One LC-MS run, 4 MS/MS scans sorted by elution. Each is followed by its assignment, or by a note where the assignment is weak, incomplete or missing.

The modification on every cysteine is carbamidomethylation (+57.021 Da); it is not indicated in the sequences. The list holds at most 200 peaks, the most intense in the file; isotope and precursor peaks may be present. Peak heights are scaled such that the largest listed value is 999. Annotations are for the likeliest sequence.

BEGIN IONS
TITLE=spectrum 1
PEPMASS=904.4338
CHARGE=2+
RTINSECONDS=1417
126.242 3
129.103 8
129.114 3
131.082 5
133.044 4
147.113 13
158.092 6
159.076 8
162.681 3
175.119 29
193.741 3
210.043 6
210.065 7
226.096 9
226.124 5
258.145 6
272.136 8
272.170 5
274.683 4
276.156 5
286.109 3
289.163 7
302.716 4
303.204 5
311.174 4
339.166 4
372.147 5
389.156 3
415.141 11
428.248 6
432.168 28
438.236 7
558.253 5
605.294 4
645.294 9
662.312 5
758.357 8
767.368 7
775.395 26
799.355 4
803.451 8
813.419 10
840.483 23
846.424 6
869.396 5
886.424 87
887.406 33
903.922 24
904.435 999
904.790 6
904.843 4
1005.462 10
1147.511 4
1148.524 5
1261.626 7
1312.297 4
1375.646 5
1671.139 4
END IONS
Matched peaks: -
Rank 1: no reliable match

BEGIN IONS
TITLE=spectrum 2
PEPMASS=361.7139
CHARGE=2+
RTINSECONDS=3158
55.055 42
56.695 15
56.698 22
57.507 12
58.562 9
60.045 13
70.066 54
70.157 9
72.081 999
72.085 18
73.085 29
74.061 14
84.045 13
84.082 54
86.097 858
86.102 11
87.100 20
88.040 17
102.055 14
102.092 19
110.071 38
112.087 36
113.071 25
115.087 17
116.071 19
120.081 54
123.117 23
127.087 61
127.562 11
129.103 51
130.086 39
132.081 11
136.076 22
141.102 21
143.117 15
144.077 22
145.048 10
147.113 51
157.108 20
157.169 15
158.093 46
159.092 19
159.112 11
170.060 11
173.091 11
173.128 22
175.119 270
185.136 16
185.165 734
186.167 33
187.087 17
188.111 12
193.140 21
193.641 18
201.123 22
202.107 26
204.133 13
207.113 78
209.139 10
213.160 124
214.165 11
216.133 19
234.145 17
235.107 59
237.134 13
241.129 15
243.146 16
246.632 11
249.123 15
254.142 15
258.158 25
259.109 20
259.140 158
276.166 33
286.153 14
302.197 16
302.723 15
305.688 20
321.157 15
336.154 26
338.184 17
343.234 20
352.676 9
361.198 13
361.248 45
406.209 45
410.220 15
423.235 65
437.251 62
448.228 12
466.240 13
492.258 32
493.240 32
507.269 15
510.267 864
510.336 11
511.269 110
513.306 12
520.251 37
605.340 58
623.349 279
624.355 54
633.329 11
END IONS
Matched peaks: -
Rank 1: not identified

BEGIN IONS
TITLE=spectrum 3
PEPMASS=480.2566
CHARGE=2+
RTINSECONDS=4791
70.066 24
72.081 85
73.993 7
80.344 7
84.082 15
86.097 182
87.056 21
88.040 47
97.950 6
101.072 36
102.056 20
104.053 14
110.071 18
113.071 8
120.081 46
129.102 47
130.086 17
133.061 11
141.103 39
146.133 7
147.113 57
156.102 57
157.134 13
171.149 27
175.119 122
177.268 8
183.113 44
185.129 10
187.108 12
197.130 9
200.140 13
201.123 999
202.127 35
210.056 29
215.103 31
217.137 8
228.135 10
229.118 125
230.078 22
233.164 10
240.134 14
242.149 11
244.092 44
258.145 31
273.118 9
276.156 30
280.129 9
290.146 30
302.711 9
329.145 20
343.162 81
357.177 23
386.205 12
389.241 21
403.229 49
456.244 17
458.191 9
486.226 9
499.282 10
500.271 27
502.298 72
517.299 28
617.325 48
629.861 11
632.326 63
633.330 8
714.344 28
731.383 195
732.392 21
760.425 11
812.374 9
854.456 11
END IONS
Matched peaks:
72.081	imm. V
84.082	imm. K-NH3
86.097	imm. L/I
88.040	a1
101.072	imm. Q
102.056	imm. E
129.102	y1-H2O
130.086	y1-NH3
147.113	y1
187.108	int. VD-CO
201.123	a2
202.127	a2 isotope
215.103	int. VD
229.118	b2
242.149	int. QL
244.092	int. DQ
258.145	y2-H2O
276.156	y2
343.162	int. VDQ
357.177	int. DQL
389.241	y3
456.244	int. IVDQ
500.271	y4-NH3
517.299	y4
632.326	y5
633.330	y5 isotope
Rank 1: DIVDQLEK
Conf.: fairly confident, 95%
Backbone bonds with an ion: 6 of 7
Order taken from the database: D1-I2

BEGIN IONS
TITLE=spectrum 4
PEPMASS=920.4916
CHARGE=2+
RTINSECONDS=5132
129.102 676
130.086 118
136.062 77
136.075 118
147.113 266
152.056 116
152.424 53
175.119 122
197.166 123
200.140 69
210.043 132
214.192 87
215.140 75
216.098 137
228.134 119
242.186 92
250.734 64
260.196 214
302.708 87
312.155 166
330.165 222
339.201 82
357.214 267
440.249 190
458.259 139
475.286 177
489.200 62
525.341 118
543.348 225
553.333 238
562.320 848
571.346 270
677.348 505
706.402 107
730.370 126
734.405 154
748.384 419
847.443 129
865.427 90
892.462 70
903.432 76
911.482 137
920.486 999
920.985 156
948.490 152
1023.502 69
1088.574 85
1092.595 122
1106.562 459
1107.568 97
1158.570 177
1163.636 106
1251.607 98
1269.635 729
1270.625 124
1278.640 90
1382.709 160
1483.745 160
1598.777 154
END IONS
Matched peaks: -
Rank 1: unassigned

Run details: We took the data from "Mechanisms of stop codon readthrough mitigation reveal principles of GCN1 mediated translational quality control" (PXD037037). The study's record names Caenorhabditis elegans and Homo sapiens. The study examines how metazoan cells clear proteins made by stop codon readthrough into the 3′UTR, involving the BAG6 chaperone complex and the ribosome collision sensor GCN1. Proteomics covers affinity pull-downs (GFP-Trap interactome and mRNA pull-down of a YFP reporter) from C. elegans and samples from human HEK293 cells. enzyme=trypsin. Instrument and fragmentation method: Q Exactive HF, HCD.